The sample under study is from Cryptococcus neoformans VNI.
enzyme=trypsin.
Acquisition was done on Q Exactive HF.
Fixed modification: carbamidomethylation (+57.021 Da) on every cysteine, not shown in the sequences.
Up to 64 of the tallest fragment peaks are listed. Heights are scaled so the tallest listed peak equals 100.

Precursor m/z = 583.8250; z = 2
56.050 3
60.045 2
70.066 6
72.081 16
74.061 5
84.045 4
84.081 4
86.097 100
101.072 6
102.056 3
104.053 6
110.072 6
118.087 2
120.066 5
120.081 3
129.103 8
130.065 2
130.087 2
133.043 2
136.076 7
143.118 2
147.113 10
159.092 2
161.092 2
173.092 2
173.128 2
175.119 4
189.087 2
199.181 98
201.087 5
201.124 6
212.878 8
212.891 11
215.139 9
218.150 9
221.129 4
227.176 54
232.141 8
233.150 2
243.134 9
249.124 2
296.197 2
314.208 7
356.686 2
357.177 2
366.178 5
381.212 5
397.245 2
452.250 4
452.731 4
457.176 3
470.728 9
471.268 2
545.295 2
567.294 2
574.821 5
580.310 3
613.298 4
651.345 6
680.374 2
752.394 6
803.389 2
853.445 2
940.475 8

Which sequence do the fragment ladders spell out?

The precursor m/z of 583.8250 at charge 2+ translates to a neutral mass of 1165.635 Da.

The y series is read from the C-terminus and starts from water plus a proton (19.018):
y1 147.113: +128.095 = K
y2 218.150: +71.037 = A
y3 381.212: +163.062 = Y
y4 452.250: +71.038 = A
y5 580.310: +128.060 = Q
y6 651.345: +71.035 = A
y7 752.394: +101.049 = T
y8 853.445: +101.051 = T
y9 940.475: +87.030 = S
Gap between the last y ion and the whole peptide (MH+): 226.17 = a mass that would fit L/I + L/I

The b series is read from the N-terminus and starts from a proton (1.007):
b2 227.176: +226.169 = a mass that would fit L/I + L/I
b3 314.208: +87.032 = S

These singly charged ions give only part of the sequence: [226.169]STTAQAYAK.

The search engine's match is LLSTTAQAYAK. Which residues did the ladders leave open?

LL weighs 226.168, for the gap of 226.169.
Whole peptide: calculated 1165.634 Da, measured 1165.635.

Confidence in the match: confident, 99%
Explained peaks: {"60.045": "imm(S)", "74.061": "imm(T)", "84.045": "imm(Q-NH3)", "84.081": "imm(K-NH3)", "86.097": "imm(L/I)", "101.072": "imm(Q)", "129.103": "y1-H2O", "130.087": "y1-NH3", "136.076": "imm(Y)", "147.113": "y1", "161.092": "internal-ST-CO", "173.092": "internal-TA", "189.087": "internal-ST", "199.181": "a2", "201.124": "y2-NH3", "218.150": "y2", "227.176": "b2", "296.197": "b3-H2O", "314.208": "b3", "381.212": "y3", "397.245": "b4-H2O", "452.250": "y4", "574.821": "prec-H2O++", "580.310": "y5", "651.345": "y6", "752.394": "y7", "853.445": "y8", "940.475": "y9"}